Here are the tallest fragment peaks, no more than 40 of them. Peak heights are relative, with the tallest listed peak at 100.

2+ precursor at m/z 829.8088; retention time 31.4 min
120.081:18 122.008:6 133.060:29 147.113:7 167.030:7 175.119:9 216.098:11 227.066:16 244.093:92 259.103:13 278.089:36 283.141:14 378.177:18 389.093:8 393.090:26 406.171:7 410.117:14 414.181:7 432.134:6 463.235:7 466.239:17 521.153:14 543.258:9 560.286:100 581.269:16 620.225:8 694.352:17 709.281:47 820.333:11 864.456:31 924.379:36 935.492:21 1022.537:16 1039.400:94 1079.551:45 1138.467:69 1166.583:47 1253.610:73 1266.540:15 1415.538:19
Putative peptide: DQC(mmts)QVDSQC(mmts)PGQMK
Conf.: high, 99%
Monoisotopic mass: 1657.6027 Da
Precursor mass error: +0.2 ppm
Matched intensity: 56%
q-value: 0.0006
From protein: WAP four-disulfide core domain protein 2 (WFDC2, Q14508)
Location: 95-108
Taxon: Homo sapiens
Peak identities: 147.113 -> y1 +K; 463.235 -> y4 +GQM; 560.286 -> y5 +P; 709.281 -> y6 +C(mmts); 924.379 -> y8 +SQ; 1039.400 -> y9 +D; 1138.467 -> y10 +V; 1266.540 -> y11 +Q; 1415.538 -> y12 +C(mmts); 244.093 -> b2 +DQ; 393.090 -> b3 +C(mmts); 521.153 -> b4 +Q; 620.225 -> b5 +V; 543.258 -> y5-17; 227.066 -> b2-17; 216.098 -> a2; 283.141 -> int PGQ; 414.181 -> int PGQM

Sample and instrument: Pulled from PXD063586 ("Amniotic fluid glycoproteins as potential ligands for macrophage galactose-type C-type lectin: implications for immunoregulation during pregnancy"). The sample is from Homo sapiens. enzyme=trypsin. Recorded on Orbitrap Exploris 480.